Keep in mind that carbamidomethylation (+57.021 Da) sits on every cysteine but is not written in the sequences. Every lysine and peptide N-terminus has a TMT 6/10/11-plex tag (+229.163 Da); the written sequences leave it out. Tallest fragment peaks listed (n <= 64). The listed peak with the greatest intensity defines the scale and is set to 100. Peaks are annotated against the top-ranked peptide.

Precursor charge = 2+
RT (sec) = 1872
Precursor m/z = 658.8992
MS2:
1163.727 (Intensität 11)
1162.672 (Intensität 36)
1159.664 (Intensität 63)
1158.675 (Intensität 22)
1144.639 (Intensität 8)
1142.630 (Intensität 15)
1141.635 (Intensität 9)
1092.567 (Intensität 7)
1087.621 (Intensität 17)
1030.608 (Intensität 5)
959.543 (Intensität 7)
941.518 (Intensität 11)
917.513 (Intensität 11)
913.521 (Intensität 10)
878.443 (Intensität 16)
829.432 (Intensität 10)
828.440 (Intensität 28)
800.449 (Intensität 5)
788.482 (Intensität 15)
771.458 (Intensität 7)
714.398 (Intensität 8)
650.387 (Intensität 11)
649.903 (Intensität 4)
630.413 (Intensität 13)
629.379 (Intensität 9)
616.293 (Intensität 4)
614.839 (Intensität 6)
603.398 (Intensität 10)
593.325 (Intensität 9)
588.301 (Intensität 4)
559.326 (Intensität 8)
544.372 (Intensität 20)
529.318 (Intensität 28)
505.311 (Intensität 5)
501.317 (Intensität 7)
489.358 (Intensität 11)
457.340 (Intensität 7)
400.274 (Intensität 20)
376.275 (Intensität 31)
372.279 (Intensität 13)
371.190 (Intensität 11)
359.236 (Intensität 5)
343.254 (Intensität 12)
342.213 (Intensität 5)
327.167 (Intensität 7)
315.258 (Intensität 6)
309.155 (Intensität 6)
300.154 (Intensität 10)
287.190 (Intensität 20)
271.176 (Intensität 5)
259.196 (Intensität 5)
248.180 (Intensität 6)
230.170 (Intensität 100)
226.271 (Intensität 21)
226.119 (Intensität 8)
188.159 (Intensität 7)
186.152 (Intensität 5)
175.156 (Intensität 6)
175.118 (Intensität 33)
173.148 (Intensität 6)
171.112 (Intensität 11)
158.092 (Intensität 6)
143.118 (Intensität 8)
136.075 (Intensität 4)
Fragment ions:
230.17 intact tag
259.20 a1
287.19 b1
371.19 internal LEQ
372.28 a2
376.28 y1
400.27 b2
489.36 y2
501.32 a3
529.32 b3
603.40 y3
650.39 precursor-NH3^2
714.40 b5
771.46 y5-NH3
788.48 y5
800.45 a6
828.44 b6
917.51 y6
941.52 b7
1030.61 y7
Assignment: GLEQGNLK
How sure: very high, 99%
PTMs: only the fixed ones
Molecular formula: C52[13C]8H103N13[15N]2O17
Theoretical neutral mass: 1315.7865 Da
Error: -2.0 ppm
Explained intensity: 42%
Bond coverage: 6 of 7
Observed mass: 1315.784 Da

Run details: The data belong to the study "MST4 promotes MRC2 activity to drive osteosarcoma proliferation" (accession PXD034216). The sample comes from Homo sapiens. The sample: strain: SaOS-2; material: osteosarcoma cells; tmt mix: MST4 overexpression and empty vector control, three replicates each. The proteins were cleaved with trypsin. Spectra from Orbitrap Fusion, fragmentation method HCD.